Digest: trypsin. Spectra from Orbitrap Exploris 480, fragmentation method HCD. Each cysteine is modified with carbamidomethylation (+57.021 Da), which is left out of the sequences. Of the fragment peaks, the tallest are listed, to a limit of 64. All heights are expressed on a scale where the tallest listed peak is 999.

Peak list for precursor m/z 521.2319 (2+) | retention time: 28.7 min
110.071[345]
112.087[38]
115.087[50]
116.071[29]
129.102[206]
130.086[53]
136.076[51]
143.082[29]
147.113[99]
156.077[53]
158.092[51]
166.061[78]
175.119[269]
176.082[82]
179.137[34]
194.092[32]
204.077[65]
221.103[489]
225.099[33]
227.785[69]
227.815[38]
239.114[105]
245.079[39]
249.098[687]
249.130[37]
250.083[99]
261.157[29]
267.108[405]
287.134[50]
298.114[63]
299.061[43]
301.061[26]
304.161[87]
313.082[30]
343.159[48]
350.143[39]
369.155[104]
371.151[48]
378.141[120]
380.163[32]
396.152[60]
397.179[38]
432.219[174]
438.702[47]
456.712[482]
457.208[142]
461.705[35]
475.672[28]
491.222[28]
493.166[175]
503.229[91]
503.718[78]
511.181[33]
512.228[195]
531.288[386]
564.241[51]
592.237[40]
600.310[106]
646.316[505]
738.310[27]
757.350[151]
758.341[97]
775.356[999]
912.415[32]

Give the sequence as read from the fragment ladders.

The precursor ion at m/z 521.2319 carries charge 2+, so its neutral mass is 1040.449 Da.

y ions: C-terminus first, starting mass water plus a proton (19.018):
y1 175.119: +156.101 = R
y2 304.161: +129.042 = E
y3 432.219: +128.058 = Q
y4 531.288: +99.069 = V
y5 646.316: +115.028 = D
y6 775.356: +129.040 = E
y7 912.415: +137.059 = H
Going from the last y ion to the whole peptide (MH+): 129.04 = E

Starting from a proton (1.007), the b series reads from the N-terminus:
b2 267.108: +266.101 = a mass that would fit E + H
b3 396.152: +129.044 = E
b4 511.181: +115.029 = D
b6 738.310: +227.129 = a mass that would fit A + R, or L/I + N, or Q + V
Final b -> MH+ less water: 285.14 = a mass that would fit E + R, or V + W

We match the spectrum to EHEDVQER, calculated mass 1040.452 Da.

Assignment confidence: 99%
Fragment matches:
mz,ion
110.071,H immonium
112.087,R-NH3 immonium
158.092,y(1)-NH3
175.119,y(1)
239.114,a(2)
245.079,internal ED
249.098,b(2)-H2O
267.108,b(2)
287.134,y(2)-NH3
304.161,y(2)
343.159,internal DVQ
378.141,b(3)-H2O
396.152,b(3)
432.219,y(3)
456.712,y(7)(2+)
493.166,b(4)-H2O
511.181,b(4)
512.228,precursor-H2O(2+)
531.288,y(4)
592.237,b(5)-H2O
646.316,y(5)
738.310,b(6)
757.350,y(6)-H2O
775.356,y(6)
912.415,y(7)